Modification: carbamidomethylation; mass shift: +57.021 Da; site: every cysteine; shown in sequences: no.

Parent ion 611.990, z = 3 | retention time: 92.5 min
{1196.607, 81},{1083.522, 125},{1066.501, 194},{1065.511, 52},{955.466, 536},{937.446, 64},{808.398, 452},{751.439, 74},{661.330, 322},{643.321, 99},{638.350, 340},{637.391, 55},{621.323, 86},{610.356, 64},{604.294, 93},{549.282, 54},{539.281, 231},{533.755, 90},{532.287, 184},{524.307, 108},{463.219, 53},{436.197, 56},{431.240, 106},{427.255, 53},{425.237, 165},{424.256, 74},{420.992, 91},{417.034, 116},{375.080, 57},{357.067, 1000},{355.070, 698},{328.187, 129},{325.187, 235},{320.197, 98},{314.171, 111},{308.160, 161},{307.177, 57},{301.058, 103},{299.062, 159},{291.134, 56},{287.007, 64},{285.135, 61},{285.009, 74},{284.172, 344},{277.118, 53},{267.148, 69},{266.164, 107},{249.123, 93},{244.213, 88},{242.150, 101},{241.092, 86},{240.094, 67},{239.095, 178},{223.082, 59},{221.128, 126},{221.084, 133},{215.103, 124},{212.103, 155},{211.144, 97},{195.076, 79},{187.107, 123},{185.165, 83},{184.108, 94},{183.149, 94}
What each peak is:
284.172 → y2 +HK
431.240 → y3 +F
532.287 → y4 +T
661.330 → y5 +E
808.398 → y6 +F
955.466 → y7 +F
1083.522 → y8 +Q
1196.607 → y9 +L
212.103 → b2 +NP
325.187 → b3 +L
424.256 → b4 +V
539.281 → b5 +D
638.350 → b6 +V
751.439 → b7 +L
267.148 → y2-NH3
643.321 → y5-H2O
1065.511 → y8-H2O
1066.501 → y8-NH3
533.755 → y8-NH3²⁺
195.076 → b2-NH3
307.177 → b3-H2O
308.160 → b3-NH3
621.323 → b6-NH3
184.108 → a2
610.356 → a6
183.149 → int PL-CO
187.107 → int VD-CO
211.144 → int PL
215.103 → int VD
221.128 → int TF-CO
242.150 → int LQ
249.123 → int TF
277.118 → int FE
285.135 → int FH
314.171 → int VDV
328.187 → int LVD
425.237 → int PLVD
427.255 → int LVDV
524.307 → int PLVDV
637.391 → int PLVDVL
Best match: NPLVDVLQFFETFHK
Posterior probability: 99%
Mods: none
Formula: C88H128N20O23
Monoisotopic mass: 1832.9461 Da
Intensity explained: 61%
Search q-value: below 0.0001
Order not shown by the fragments: N1-P2, H14-K15

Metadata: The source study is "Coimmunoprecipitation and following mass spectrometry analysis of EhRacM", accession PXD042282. Taxon: Entamoeba histolytica HM-1:IMSS. The protease used was trypsin. The data come from Orbitrap Fusion Lumos.